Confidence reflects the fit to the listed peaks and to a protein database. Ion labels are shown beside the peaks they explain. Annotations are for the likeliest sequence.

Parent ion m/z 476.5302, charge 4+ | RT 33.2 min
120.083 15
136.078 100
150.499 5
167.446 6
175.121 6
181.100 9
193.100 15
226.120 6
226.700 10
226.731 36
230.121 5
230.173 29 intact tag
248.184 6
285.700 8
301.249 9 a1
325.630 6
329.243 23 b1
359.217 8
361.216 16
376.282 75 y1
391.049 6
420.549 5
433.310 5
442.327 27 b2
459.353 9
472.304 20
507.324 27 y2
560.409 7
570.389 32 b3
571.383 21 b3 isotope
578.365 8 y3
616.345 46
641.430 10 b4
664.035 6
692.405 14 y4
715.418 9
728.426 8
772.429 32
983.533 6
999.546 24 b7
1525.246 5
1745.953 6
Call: (tmt)-VLQAQDDIVNAMK(tmt) (very strong)
Mods: a TMT 6/10/11-plex tag on the N-terminus and a TMT 6/10/11-plex tag on K13
Theoretical neutral mass: 1902.0650 Da
Error: +14.0 ppm
Explained intensity: 41%
Bond coverage: 9 of 12
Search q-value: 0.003
Measured neutral mass: 1902.092 Da

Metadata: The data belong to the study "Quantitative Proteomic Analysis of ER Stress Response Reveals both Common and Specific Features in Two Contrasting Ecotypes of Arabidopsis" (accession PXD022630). The analysed material came from Arabidopsis thaliana. Sample conditions: material: whole seedlings. Protein digestion was performed with trypsin. MS instrument: Q Exactive | fragmentation: HCD.